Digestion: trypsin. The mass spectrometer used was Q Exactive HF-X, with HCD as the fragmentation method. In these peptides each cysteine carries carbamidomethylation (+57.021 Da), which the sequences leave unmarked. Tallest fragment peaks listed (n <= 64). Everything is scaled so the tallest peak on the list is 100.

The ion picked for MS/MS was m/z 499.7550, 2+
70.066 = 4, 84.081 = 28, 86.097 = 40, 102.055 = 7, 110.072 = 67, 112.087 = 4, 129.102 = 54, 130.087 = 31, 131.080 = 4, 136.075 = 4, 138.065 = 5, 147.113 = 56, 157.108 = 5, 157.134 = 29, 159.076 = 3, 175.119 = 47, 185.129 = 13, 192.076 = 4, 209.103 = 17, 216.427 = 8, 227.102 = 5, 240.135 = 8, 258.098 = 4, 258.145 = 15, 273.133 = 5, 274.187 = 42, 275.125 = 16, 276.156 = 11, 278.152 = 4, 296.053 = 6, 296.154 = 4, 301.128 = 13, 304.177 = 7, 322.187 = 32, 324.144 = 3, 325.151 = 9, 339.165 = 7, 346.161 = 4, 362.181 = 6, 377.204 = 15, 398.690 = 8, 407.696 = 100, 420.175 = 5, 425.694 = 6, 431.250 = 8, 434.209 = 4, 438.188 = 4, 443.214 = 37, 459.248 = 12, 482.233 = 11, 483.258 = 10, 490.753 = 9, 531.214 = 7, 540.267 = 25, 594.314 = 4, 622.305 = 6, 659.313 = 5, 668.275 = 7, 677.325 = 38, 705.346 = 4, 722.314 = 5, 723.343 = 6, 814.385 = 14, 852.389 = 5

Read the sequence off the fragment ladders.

Taking the precursor at m/z 499.7550 with its charge of 2+, we get a neutral mass of 997.495 Da.

We read the y series from the C-terminus, starting from water plus a proton (19.018):
y1 147.113: +128.095 = K
y2 276.156: +129.043 = E
y3 377.204: +101.048 = T
y4 540.267: +163.063 = Y
y5 677.325: +137.058 = H
y6 814.385: +137.060 = H
Between the last y ion and the whole peptide (MH+): 184.12 = a gap that could be A + L/I

The b-ion series, read from the N-terminus, with a start of 1.007 (one proton):
b2 185.129: +184.122 = a gap that could be A + L/I
b3 322.187: +137.058 = H
b4 459.248: +137.061 = H
b5 622.305: +163.057 = Y
MH+ minus water minus the last b ion: 358.19 = an unresolved gap

Partial sequence: (184.122 Da)HHYTEK.

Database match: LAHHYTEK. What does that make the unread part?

The gap of 184.122 is LA, calculated 184.121.
Whole peptide: calculated 997.498 Da, measured 997.495.

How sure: 0.99
Annotation:
| m/z | ion |
|---|---|
| 84.081 | imm K-NH3 |
| 86.097 | imm L/I |
| 102.055 | imm E |
| 110.072 | imm H |
| 129.102 | y1-H2O |
| 130.087 | y1-NH3 |
| 136.075 | imm Y |
| 147.113 | y1 |
| 157.134 | a2 |
| 185.129 | b2 |
| 209.103 | internal AH |
| 258.145 | y2-H2O |
| 273.133 | internal HY-CO |
| 275.125 | internal HH |
| 276.156 | y2 |
| 301.128 | internal HY |
| 304.177 | b3-H2O |
| 322.187 | b3 |
| 339.165 | y5^2 |
| 346.161 | internal AHH |
| 362.181 | b6^2 |
| 377.204 | y3 |
| 398.690 | y6-H2O^2 |
| 407.696 | y6^2 |
| 431.250 | a4 |
| 434.209 | y7-H2O^2 |
| 438.188 | internal HHY |
| 443.214 | y7^2 |
| 459.248 | b4 |
| 490.753 | precursor-H2O^2 |
| 540.267 | y4 |
| 594.314 | a5 |
| 622.305 | b5 |
| 659.313 | y5-H2O |
| 677.325 | y5 |
| 705.346 | b6-H2O |
| 814.385 | y6 |